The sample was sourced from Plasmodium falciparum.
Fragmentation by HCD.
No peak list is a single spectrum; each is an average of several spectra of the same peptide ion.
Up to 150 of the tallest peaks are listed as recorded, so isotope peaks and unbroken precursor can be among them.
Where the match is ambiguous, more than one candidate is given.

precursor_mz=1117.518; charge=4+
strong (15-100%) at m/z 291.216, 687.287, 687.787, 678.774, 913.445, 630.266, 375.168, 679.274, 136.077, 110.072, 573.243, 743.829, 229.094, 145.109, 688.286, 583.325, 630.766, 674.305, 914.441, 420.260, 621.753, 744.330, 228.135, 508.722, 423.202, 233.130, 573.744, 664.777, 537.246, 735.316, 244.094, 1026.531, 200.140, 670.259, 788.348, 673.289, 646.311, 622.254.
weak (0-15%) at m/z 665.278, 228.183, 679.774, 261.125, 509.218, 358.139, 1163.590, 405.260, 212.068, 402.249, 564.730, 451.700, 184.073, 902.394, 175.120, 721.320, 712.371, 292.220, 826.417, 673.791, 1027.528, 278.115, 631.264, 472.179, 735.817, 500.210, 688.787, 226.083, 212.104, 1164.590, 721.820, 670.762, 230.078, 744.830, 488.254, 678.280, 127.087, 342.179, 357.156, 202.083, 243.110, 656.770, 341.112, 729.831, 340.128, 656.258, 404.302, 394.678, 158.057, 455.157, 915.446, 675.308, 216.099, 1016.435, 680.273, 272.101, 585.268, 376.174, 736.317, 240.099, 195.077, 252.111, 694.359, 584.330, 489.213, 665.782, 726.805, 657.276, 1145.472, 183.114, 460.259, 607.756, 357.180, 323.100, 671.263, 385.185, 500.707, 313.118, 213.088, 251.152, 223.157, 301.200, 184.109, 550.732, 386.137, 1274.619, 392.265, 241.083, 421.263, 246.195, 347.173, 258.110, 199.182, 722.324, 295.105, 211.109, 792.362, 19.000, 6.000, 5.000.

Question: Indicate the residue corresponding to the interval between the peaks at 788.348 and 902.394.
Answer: gap=114.046; residue=asparagine (N); residue mass=114.043

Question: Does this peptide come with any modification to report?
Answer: Yes. Reportable: an iTRAQ 4-plex tag on the N-terminus and an iTRAQ 4-plex tag on K34.

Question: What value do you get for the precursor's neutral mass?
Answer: 4466.043 Da; that is (m/z − 1.00728) times 4.

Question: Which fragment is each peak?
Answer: 110.072: immonium H, 136.077: immonium Y, 145.109: whole tag, 184.073: SN-18 internal, 184.109: NP-28 internal, 200.140: NL-28 internal, 202.083: SN internal, 212.104: NP internal, 216.099: NE-28 internal, 223.157: HI-28 internal, 226.083: NE-18 internal, 228.135: NL internal, 229.094: NN internal, 230.078: DN internal, 233.130: PY-28 internal, 240.099: EQ-18 internal, 243.110: QN internal, 244.094: NE internal, 251.152: HI internal, 252.111: NH internal, 258.110: EQ internal, 261.125: PY internal, 278.115: YN internal, 291.216: y1, 292.220: y1 isotope, 340.128: NNE-18 internal, 342.179: NNL internal, 357.156: QNN internal, 357.180: NLE internal, 358.139: NNE internal, 375.168: NPY internal, 376.174: NPY internal isotope, 394.678: b5^2, 402.249: y2-18, 420.260: y2, 421.263: y2 isotope, 423.202: b2, 451.700: b6^2, 472.179: NNNE internal, 488.254: INPY internal, 489.213: NPYN internal, 500.210: b7-17^2, 500.707: b7-17^2 isotope, 508.722: b7^2, 509.218: b7^2 isotope, 537.246: b3, 564.730: b8-17^2, 573.243: b8^2, 573.744: b8^2 isotope, 583.325: y3, 584.330: y3 isotope, 621.753: b9-17^2, 622.254: b9-17^2 isotope, 630.266: b9^2, 630.766: b9^2 isotope, 631.264: b9^2 2nd isotope, 646.311: a4, 674.305: b4, 675.308: b4 isotope, 678.280: b10-18^2, 678.774: b10-17^2, 679.274: b10-17^2 isotope, 679.774: b10-17^2 2nd isotope, 680.273: b10-17^2 3rd isotope, 687.287: b10^2, 687.787: b10^2 isotope, 688.286: b10^2 2nd isotope, 688.787: b10^2 3rd isotope, 694.359: y4-18, 712.371: y4, 735.316: b11-17^2, 735.817: b11-17^2 isotope, 736.317: b11-17^2 2nd isotope, 743.829: b11^2, 744.330: b11^2 isotope, 744.830: b11^2 2nd isotope, 788.348: b5, 826.417: y5, 902.394: b6, 913.445: y6, 914.441: y6 isotope, 915.446: y6 2nd isotope, 1016.435: b7, 1026.531: y7, 1027.528: y7 isotope, 1145.472: b8, 1163.590: y8, 1164.590: y8 isotope, 1274.619: y9-17

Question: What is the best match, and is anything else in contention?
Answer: (+144.10)-YDNHNNNENNLINPYNLEQNNQTFNQHISNEYEK(+144.10) [99%]

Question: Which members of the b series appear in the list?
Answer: b2, b3, b4, b5, b6, b7, b8, b9, b10 and b11.

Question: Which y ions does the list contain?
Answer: y1, y2, y3, y4, y5, y6, y7 and y8.

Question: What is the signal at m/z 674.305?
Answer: For m/z 674.305, the assignment is b4: the first 4 residues (YDNH), charge 1+.